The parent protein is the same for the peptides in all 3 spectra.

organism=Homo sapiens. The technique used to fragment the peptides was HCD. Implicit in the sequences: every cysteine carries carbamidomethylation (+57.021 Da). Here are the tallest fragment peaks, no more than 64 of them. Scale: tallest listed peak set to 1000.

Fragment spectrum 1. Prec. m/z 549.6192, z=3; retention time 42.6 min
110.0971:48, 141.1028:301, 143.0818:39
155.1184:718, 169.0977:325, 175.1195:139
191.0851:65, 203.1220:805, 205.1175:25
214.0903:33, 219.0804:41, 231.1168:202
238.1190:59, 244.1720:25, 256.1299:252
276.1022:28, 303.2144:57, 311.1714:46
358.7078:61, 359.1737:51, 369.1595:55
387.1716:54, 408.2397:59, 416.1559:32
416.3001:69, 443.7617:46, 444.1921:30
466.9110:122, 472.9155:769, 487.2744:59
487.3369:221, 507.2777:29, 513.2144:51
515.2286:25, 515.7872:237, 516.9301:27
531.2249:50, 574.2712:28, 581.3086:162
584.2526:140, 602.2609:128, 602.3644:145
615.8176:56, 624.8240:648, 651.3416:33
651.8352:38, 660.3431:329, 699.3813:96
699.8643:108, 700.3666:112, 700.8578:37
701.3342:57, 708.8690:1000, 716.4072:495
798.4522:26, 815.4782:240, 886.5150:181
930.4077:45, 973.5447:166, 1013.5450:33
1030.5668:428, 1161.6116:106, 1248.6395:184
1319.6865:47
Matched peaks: int. PA-28 141.1028; int. PA 169.0977; y1 175.1195; int. SM-28 191.0851; a2 203.1220; int. SM 219.0804; b2 231.1168; int. PAS-18 238.1190; y4^2+ 244.1720; int. PAS 256.1299; int. SMG 276.1022; y2 303.2144; y6^2+ 358.7078; int. MPAS 387.1716; y7^2+ 408.2397; y3 416.3001; y8^2+ 443.7617; int. PASMG 444.1921; y14^3+ 472.9155; y9^2+ 487.2744; y4 487.3369; y10-17^2+ 507.2777; y10^2+ 515.7872; int. PASMGS 531.2249; y11^2+ 581.3086; y5 602.3644; y12-18^2+ 615.8176; y12^2+ 624.8240; y13-18^2+ 651.3416; y13-17^2+ 651.8352; y13^2+ 660.3431; y6-17 699.3813; y14-18^2+ 699.8643; y14-18^2+ M+1 700.3666; y14^2+ 708.8690; y6 716.4072; y7-17 798.4522; y7 815.4782; y8 886.5150; y9 973.5447; y10-17 1013.5450; y10 1030.5668; y11 1161.6116; y12 1248.6395; y13 1319.6865
Sequences that fit:
- VMPASMGSAVNDALKR, confident, 99%

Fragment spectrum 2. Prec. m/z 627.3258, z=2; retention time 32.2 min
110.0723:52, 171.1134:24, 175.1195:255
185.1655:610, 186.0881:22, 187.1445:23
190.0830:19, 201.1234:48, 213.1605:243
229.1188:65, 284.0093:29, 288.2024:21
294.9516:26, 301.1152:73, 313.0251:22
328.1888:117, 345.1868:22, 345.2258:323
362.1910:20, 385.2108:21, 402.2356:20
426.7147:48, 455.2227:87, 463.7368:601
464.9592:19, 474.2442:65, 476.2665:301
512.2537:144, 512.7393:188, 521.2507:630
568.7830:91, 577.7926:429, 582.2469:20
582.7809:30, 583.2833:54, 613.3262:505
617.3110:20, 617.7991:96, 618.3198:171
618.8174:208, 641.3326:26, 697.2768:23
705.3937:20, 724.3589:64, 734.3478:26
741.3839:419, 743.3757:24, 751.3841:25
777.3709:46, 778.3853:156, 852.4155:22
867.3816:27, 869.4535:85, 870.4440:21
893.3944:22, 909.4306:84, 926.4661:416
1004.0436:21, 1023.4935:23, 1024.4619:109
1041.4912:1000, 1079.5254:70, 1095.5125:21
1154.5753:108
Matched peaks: immonium H 110.0723; int. GI 171.1134; y1 175.1195; a2 185.1655; int. GQ 186.0881; int. LD-28 201.1234; b2 213.1605; int. LD 229.1188; y2 288.2024; int. DGQ 301.1152; b3 328.1888; y3 345.2258; b4 385.2108; y7-17^2+ 426.7147; b8^2+ 455.2227; y8^2+ 463.7368; y4 476.2665; y9-17^2+ 512.7393; y9^2+ 521.2507; y10-18^2+ 568.7830; y10^2+ 577.7926; y5 613.3262; p-18^2+ 618.3198; p-17^2+ 618.8174; b6 641.3326; y6-17 724.3589; y6 741.3839; b7 778.3853; y7-17 852.4155; y7 869.4535; b8 909.4306; y8 926.4661; y9-18 1023.4935; y9-17 1024.4619; y9 1041.4912; b10 1079.5254; y10 1154.5753
Sequences that fit:
- VLDGQQHMGIR, confident, 99%

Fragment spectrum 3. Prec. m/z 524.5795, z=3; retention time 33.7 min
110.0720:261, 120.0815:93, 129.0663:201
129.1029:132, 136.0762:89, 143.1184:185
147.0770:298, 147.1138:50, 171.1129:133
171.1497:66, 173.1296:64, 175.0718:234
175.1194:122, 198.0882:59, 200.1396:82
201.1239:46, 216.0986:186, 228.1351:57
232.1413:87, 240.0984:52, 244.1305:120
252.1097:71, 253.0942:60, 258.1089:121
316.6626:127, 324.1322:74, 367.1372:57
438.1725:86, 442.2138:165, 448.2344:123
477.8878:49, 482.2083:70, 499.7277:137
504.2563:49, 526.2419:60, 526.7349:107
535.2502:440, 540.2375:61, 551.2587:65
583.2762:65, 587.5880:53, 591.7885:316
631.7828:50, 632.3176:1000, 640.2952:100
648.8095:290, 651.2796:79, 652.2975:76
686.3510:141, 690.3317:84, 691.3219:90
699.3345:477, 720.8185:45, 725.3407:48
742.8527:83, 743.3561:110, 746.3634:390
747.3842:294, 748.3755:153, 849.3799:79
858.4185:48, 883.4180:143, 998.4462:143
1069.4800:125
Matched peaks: immonium H 110.0720; a2 147.0770; b2 175.0718; y1 175.1194; int. TN-18 198.0882; int. NL-28 200.1396; int. TN 216.0986; int. NL 228.1351; int. HN 252.1097; int. DH 253.0942; b3-18 258.1089; y5^2+ 316.6626; int. ADH 324.1322; int. DHN 367.1372; int. ADHN 438.1725; y7^2+ 442.2138; y3 448.2344; y8^2+ 499.7277; y9-18^2+ 526.2419; y9-17^2+ 526.7349; y9^2+ 535.2502; y10-17^2+ 583.2762; y10^2+ 591.7885; y5 632.3176; y11-17^2+ 640.2952; y11^2+ 648.8095; y12-18^2+ 690.3317; y12^2+ 699.3345; y13^2+ 742.8527; y13^2+ M+1 743.3561; y6 746.3634; y7 883.4180; y8 998.4462; y9 1069.4800
Sequences that fit:
- SSTNLADHNPSSWR, confident, 99%

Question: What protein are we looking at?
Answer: Homeobox protein Meis2 (MEIS2, O14770).

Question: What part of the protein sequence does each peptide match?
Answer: VMPASMGSAVNDALKR (60-75), SSTNLADHNPSSWR (206-219), VLDGQQHMGIR (370-380).

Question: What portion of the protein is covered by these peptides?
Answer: 9% of the sequence (41 out of 477 residues).